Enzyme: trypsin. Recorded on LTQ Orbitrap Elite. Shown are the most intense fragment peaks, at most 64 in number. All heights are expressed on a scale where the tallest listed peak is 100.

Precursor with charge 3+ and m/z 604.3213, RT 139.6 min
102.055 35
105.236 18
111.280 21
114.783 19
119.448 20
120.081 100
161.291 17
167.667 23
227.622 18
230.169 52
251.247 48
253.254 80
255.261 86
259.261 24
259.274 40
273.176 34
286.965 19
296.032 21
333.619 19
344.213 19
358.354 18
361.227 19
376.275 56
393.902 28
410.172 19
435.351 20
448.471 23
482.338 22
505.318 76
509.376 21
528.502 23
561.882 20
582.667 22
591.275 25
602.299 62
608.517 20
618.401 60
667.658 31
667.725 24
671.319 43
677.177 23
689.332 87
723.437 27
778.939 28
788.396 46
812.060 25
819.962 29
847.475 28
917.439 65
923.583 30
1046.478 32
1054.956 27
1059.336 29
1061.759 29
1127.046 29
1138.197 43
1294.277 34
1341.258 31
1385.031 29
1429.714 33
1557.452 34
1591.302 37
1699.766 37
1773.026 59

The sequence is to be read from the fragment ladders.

The precursor appears at m/z 604.3213 with charge 3+; its neutral mass is 1809.942 Da.

Start at 19.018 (water plus a proton) and follow the y series from the C-terminus:
y1 376.275: +357.257 = K(+229.16)
y2 505.318: +129.043 = E
y3 618.401: +113.083 = L/I
How far from the last y ion to MH+? 1192.55 = residues not identified by this step

b series, reading in from the N-terminus, initial value a proton (1.007):
b1 344.213: +343.206 = N with the terminal +229.16
b3 602.299: +258.086 = perhaps E + E
b4 689.332: +87.033 = S
b5 788.396: +99.064 = V
b6 917.439: +129.043 = E
b7 1046.478: +129.039 = E

Between the cleavages of b 1046.478 and y 618.401, by the precursor mass: 147.08 = F

The steps fix (+229.16)-N<gap 258.086>SVEEFLEK(+229.16), where a mass stands for residues that they leave open. Each L may be isoleucine.

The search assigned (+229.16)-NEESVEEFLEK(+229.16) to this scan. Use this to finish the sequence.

258.086 Da is EE, whose residues add up to 258.085.
The whole peptide comes to 1809.940 Da, against 1809.942 measured.

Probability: 99%
Explained peaks: F immonium 120.081 | b4 689.332 | y2 505.318 | b6 917.439 | b3 602.299 | y3 618.401 | y1 376.275 | tag ion 230.169 | b5 788.396 | b4-H2O 671.319 | E immonium 102.055 | b7 1046.478 | b1 344.213